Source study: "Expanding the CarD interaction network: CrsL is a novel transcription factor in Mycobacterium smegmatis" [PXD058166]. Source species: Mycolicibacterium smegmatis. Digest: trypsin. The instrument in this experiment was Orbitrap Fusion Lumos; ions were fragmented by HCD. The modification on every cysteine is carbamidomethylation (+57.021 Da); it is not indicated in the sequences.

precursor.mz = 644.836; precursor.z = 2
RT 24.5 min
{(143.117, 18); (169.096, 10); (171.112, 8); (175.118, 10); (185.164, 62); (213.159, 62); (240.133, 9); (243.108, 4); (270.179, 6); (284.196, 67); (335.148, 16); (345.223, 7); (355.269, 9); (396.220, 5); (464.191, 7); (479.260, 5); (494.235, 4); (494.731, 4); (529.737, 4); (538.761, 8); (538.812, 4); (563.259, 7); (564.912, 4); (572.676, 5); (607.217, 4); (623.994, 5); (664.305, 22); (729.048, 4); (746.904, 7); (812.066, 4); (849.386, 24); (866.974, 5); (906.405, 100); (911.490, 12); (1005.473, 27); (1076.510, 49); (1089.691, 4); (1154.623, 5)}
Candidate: VIAVGGQTVECR (near certain, 99%)
PTMs: only the fixed ones | Monoisotopic mass: 1287.6605 Da | Cleavages seen: 9 of 11 | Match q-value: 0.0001 | Source protein: Signal peptidase I (lepB, I7FJA4) | Order not shown by the fragments: V1-I2, G6-Q7
Peak labels:
int AV-CO	143.12
int AV	171.11
y1	175.12
a2	185.16
b2	213.16
int GGQ	243.11
b3	284.20
y2	335.15
y3	464.19
y9-H2O^2	494.24
y9-NH3^2	494.73
y10^2	538.76
y4	563.26
y5	664.31
y7	849.39
y8	906.41
y9	1005.47
y10	1076.51